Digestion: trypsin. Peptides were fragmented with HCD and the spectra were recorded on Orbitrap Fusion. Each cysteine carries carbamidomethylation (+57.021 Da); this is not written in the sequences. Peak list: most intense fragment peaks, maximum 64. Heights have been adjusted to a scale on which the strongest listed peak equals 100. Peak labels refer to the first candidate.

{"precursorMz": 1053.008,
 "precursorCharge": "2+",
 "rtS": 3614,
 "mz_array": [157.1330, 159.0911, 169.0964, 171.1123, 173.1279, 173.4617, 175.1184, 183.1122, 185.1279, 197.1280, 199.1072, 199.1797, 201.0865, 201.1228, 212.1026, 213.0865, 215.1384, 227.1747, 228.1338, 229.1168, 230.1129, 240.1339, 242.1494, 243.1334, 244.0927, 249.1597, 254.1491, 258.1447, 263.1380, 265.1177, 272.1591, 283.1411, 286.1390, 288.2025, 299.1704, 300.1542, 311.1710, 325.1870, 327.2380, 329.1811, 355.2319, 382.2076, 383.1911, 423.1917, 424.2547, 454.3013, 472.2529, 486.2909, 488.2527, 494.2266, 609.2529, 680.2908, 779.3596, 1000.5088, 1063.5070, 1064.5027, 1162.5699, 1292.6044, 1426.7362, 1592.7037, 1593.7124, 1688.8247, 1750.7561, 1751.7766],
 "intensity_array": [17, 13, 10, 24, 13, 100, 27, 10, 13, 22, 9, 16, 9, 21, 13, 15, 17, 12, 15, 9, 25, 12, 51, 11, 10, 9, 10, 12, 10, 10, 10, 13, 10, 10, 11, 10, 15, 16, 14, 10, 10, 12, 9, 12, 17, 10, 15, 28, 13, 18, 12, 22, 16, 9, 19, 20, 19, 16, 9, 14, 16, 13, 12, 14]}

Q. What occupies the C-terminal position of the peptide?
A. It is lysine (K).

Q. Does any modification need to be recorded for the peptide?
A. Yes, the following: oxidation on M19.

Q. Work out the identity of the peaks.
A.
| m/z | ion |
|---|---|
| 423.1917 | y3 +M(+15.99)EK |
| 494.2266 | y4 +A |
| 609.2529 | y5 +D |
| 680.2908 | y6 +A |
| 779.3596 | y7 +V |
| 1063.5070 | y10 +GNL |
| 1162.5699 | y11 +V |
| 1592.7037 | y15 |
| 171.1123 | b2 +VA |
| 242.1494 | b3 +A |
| 355.2319 | b4 +I |
| 258.1447 | y2-H2O |
| 424.2547 | b5-H2O |
| 327.2380 | a4 |
| 244.0927 | internal AGD |
| 254.1491 | internal AIS-H2O |
| 272.1591 | internal AIS |
| 286.1390 | internal EVG |
| 329.1811 | internal ISAG |
| 1064.5027 | y10 iso1 |
| 1593.7124 | y15 iso1 |

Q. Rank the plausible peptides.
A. VAAISAGDEEVGNLVADAM(+15.99)EK - 99%

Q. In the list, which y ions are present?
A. y3, y4, y5, y6, y7, y10, y11 and y15.

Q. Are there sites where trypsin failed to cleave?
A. No missed sites.

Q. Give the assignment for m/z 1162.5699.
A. The peak at m/z 1162.5699 is the ion y11, which here means the last 11 residues (VGNLVADAMEK), charge 1+.

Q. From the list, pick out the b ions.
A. b2, b3 and b4.